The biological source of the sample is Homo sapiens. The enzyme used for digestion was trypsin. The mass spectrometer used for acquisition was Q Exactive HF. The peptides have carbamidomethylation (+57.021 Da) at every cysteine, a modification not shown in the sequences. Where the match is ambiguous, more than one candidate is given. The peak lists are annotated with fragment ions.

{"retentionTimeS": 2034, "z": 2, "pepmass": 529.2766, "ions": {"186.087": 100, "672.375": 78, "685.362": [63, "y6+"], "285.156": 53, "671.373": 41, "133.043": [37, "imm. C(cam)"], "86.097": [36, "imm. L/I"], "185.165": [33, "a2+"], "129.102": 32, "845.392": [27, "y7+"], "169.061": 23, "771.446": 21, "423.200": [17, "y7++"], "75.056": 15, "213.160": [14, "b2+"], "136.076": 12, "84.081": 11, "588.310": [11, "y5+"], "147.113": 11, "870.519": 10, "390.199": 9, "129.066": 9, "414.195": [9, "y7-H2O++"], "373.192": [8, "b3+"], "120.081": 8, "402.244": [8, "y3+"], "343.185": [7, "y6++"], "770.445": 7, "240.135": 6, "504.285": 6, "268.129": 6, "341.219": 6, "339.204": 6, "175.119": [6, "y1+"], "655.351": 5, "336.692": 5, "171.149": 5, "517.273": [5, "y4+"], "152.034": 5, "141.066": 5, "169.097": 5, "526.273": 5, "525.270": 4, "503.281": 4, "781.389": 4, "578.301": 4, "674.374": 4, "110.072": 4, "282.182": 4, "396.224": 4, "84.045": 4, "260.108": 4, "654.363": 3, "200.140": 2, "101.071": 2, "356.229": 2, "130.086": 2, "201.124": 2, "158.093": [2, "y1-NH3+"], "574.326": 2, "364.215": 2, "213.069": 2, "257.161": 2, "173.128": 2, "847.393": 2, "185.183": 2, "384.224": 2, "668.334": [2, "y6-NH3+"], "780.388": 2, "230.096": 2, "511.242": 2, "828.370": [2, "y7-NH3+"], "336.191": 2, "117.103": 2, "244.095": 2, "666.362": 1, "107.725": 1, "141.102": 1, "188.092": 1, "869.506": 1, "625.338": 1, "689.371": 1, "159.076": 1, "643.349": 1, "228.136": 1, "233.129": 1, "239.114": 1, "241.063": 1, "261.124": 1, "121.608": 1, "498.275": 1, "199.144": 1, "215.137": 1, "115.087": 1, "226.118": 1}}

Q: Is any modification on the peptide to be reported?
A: None to report.

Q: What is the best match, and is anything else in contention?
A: LVCPADNLR (confidence 0.99)
Further peaks fit a co-eluting peptide: GQVVPALNEK, charge 2, m/z 527.80; its peaks: y1+ 147.11, b2+ 186.09, b3+ 285.16, b4+ 384.22, y3+ 390.20, y4+ 503.28, y6+ 671.37, y7+ 770.45, y8+ 869.51